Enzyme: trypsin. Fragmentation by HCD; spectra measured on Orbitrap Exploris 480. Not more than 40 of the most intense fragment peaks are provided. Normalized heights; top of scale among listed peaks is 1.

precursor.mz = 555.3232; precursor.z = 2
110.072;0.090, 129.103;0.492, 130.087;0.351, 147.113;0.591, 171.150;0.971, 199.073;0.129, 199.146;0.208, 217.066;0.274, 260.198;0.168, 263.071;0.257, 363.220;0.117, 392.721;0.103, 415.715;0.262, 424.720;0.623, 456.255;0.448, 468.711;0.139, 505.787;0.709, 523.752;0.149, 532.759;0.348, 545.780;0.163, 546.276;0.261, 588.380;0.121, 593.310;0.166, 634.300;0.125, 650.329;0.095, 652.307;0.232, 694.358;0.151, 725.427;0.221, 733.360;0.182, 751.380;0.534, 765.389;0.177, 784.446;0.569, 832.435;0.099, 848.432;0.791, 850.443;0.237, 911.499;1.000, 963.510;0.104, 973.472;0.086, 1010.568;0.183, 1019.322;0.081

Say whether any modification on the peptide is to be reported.
No, there is none to report.

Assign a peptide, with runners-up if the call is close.
VVGEHQTVIK [high, 99%]

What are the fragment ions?
110.072 imm(H), 129.103 y1-H2O, 130.087 y1-NH3, 147.113 y1, 171.150 a2, 199.146 b2, 260.198 y2, 363.220 y6++, 456.255 y8++, 505.787 y9++, 588.380 y5, 650.329 b6, 725.427 y6, 733.360 b7-H2O, 751.380 b7, 832.435 b8-H2O, 850.443 b8, 911.499 y8, 1010.568 y9